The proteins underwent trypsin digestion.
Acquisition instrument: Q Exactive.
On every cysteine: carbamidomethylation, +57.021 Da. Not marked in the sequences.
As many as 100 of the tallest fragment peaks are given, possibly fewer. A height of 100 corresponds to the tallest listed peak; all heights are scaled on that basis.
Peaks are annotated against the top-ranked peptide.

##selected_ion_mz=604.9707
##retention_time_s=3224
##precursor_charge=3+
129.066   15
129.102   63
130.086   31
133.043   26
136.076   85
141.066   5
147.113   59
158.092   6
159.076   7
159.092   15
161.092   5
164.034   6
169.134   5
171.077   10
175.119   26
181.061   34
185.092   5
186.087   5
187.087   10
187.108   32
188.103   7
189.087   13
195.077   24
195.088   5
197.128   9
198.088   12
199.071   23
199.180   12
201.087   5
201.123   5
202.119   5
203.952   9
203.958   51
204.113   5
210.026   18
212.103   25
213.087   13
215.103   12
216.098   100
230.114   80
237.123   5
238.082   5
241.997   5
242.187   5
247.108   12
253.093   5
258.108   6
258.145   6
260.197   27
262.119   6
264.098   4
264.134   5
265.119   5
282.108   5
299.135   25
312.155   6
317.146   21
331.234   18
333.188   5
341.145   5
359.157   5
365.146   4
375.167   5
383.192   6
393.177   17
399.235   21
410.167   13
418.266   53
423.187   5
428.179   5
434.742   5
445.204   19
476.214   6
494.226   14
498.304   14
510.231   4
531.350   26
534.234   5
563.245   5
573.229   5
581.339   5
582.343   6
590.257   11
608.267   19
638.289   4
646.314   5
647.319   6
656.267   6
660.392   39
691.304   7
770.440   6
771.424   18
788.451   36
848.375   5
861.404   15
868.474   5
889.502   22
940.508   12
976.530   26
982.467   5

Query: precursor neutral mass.
The value is 1811.890 Da, the product of (m/z − 1.00728) and 3.

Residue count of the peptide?
The peptide has 16 residues.

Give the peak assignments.
147.113 [y1], 260.197 [y2], 331.234 [y3], 418.266 [y4], 531.350 [y5], 660.392 [y6], 788.451 [y7], 889.502 [y8], 976.530 [y9], 216.098 [b2], 317.146 [b3], 445.204 [b4], 608.267 [b5], 129.102 [y1-H2O], 130.086 [y1-NH3], 242.187 [y2-H2O], 201.123 [y4-NH3^2], 770.440 [y7-H2O], 771.424 [y7-NH3], 198.088 [b2-H2O], 199.071 [b2-NH3], 299.135 [b3-H2O], 428.179 [b4-NH3], 590.257 [b5-H2O], 691.304 [b6-H2O], 188.103 [a2], 141.066 [int SA-H2O], 159.076 [int SA], 161.092 [int ST-CO], 171.077 [int ST-H2O], 189.087 [int ST], 202.119 [int QT-CO], 212.103 [int QT-H2O], 230.114 [int QT], 237.123 [int YT-CO], 247.108 [int YT-H2O], 258.108 [int QE], 265.119 [int YT], 341.145 [int TQE-H2O], 359.157 [int TQE], 375.167 [int TQY-H2O], 393.177 [int TQY], 494.226 [int TQYT], 136.076 [immonium Y]

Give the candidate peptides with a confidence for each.
SQTQYTQSTQEISALK [0.99]

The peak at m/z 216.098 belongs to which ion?
m/z 216.098 is assigned as b2, that is, the first 2 residues (SQ), charge 1+.